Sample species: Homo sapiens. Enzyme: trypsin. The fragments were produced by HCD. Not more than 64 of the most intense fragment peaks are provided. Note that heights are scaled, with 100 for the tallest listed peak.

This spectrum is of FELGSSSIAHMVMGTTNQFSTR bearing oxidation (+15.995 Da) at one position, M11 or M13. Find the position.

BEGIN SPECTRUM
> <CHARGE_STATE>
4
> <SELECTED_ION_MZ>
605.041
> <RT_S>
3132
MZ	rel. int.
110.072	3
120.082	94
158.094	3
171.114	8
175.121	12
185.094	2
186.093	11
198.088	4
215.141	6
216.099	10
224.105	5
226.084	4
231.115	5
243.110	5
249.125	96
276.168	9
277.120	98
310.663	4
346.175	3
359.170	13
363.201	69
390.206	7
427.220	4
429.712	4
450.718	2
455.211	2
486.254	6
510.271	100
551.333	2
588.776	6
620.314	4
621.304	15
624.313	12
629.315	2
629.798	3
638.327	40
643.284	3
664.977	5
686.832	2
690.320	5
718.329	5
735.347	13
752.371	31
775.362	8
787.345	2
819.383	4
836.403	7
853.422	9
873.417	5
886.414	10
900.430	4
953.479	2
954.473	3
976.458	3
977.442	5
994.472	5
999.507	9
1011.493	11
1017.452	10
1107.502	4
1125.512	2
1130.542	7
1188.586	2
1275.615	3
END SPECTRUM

It is on M11, making the peptide FELGSSSIAHM[Oxidation]VMGTTNQFSTR. The assignment to M11 agrees with b11++ at 588.776 and b12+ at 1275.615, while the assignment to M13 does not.

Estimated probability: 95%
Other possibilities: FELGSSSIAHMVM[Oxidation]GTTNQFSTR (5%)
Assignments (best match): y1+ = 175.121, y2+ = 276.168, y3+ = 363.201, y4+ = 510.271, y5+ = 638.327, y6+ = 752.371, y7+ = 853.422, y8+ = 954.473, y9+ = 1011.493, y11++ = 621.304, b2+ = 277.120, b3+ = 390.206, b11++ = 588.776, b12+ = 1275.615, y1-NH3+ = 158.094, y3-NH3+ = 346.175, y5-H2O+ = 620.314, y5-H2O++ = 310.663, y6-NH3+ = 735.347, y7-NH3+ = 836.403, y9-NH3+ = 994.472, y10-NH3+ = 1125.512, y18-NH3++ = 977.442, b7-H2O+ = 690.320, a2+ = 249.125, internal LG = 171.114, internal TN-H2O = 198.088, internal TN = 216.099, internal NQ = 243.110, internal AHM[Oxidation]V = 455.211, H immonium = 110.072, F immonium = 120.082